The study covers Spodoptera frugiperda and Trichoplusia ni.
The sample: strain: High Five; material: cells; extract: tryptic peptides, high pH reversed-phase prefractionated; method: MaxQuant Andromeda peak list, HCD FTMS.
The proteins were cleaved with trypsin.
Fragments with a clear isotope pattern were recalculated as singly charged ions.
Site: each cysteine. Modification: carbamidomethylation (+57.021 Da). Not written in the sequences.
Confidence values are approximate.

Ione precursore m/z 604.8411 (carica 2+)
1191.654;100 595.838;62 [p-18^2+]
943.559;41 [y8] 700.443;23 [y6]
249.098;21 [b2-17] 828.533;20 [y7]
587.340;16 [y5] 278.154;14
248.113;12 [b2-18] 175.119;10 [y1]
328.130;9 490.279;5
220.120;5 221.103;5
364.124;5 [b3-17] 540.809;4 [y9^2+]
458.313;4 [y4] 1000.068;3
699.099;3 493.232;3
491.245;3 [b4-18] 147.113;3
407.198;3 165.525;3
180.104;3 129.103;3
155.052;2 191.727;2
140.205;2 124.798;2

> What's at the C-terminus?
Arginine, R.

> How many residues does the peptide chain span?
Residue count: 10.

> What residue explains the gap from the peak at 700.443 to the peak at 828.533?
Observed 128.090, residue mass 128.095, matched to lysine (K).

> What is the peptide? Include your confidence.
QHDKLEAVLR (prob. 0.99)

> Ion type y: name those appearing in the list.
y1, y4, y5, y6, y7, y8 and y9.

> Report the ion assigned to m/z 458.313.
The ion at m/z 458.313 is y4, corresponding to the last 4 residues (AVLR), charge 1+.